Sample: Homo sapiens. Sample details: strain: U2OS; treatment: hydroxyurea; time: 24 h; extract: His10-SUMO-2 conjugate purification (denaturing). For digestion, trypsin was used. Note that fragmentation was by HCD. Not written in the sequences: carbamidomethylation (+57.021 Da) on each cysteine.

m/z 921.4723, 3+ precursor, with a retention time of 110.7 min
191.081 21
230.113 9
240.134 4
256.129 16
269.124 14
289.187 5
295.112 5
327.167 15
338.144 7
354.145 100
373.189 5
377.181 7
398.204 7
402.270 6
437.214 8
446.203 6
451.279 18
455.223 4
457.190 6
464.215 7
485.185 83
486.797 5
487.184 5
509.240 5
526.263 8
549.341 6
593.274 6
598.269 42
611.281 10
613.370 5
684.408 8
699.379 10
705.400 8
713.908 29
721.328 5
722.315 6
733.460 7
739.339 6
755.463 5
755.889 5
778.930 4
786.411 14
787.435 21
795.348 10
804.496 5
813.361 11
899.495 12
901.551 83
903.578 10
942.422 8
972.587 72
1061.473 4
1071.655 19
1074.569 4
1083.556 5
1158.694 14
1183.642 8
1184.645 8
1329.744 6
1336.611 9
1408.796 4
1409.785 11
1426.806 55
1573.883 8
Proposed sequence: (carb)-FYMIQSFTQFPGNSVAPAALFLAAK
P(correct): 99%
Close rivals: none
Formula: C131H192N30O34S
Calculated mass: 2761.3938 Da
Explained intensity: 80%
Source protein: Cyclin-T1 (CCNT1, O60563)
Residues: 69-93
Measured neutral mass: 2761.395 Da
Residues the ladder does not order: Q5-S6, F7-T8, G12-N13, A19-L20, A23-K25
Fragment assignments: 191.081 (b1), 230.113 (internal TQ), 240.134 (internal APA), 269.124 (internal PGN), 289.187 (y3), 295.112 (internal YM), 354.145 (b2), 373.189 (internal MIQ), 377.181 (internal FTQ), 402.270 (y4), 451.279 (y9²⁺), 455.223 (internal PGNSV), 457.190 (a3), 464.215 (internal QSFT), 485.185 (b3), 486.797 (y10²⁺), 526.263 (internal PGNSVA), 549.341 (y5), 598.269 (b4), 613.370 (internal PAALFL), 705.400 (y15-NH3²⁺), 713.908 (y15²⁺), 733.460 (y7), 778.930 (y16-NH3²⁺), 787.435 (y16²⁺), 795.348 (b6-H2O), 804.496 (y8), 813.361 (b6), 901.551 (y9), 942.422 (b7-H2O), 972.587 (y10), 1061.473 (b8), 1071.655 (y11), 1074.569 (y21-NH3²⁺), 1158.694 (y12), 1329.744 (y14), 1336.611 (b10), 1408.796 (y15-H2O), 1409.785 (y15-NH3), 1426.806 (y15), 1573.883 (y16)